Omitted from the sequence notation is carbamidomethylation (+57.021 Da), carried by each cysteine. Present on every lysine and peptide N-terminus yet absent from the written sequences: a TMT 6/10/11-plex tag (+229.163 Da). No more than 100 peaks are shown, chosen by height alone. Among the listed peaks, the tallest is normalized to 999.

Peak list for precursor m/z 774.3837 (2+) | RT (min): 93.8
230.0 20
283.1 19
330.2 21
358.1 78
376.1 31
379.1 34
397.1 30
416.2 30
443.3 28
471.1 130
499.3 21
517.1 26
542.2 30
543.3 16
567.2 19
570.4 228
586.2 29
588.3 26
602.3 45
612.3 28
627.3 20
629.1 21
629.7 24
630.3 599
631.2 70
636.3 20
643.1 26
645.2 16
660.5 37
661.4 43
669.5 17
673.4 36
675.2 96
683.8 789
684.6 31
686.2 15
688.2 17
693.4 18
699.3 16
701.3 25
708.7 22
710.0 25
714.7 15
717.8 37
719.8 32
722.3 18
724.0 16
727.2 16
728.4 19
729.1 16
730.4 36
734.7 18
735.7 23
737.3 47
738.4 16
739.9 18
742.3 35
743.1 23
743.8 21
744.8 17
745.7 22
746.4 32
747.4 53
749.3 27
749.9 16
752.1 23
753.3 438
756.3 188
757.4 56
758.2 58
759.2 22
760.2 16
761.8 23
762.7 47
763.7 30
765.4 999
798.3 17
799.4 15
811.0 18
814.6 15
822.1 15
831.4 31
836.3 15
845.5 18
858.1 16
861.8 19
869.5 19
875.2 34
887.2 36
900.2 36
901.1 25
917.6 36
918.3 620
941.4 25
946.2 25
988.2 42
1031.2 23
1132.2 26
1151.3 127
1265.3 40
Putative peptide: SVTLPCTYNTY
Assignment confidence: 0.99
PTMs: only the fixed ones
Calculated monoisotopic mass: 1546.7540 Da
Precursor error: -0.8 ppm
Intensity explained: 42%
Bond coverage: 7 of 10
Organism: Mus musculus
Measured neutral mass: 1546.753 Da
Assignments: 397.1 [y3] | 918.3 [y7] | 1031.2 [y8] | 1132.2 [y9] | 416.2 [b2] | 517.1 [b3] | 630.3 [b4] | 887.2 [b6] | 988.2 [b7] | 1151.3 [b8] | 1265.3 [b9] | 643.1 [y5-H2O] | 900.2 [y7-H2O] | 602.3 [a4] | 765.4 [p-H2O²⁺] | 631.2 [b4 isotope]

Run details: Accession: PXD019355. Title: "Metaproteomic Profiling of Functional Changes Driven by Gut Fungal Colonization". Taxonomy: Mus musculus. Sample conditions: material: jejunal tissue. The proteins underwent trypsin digestion. MS instrument: Orbitrap Fusion Lumos | fragmentation: CID. MS2 resolution: low (0.5 m/z tolerance).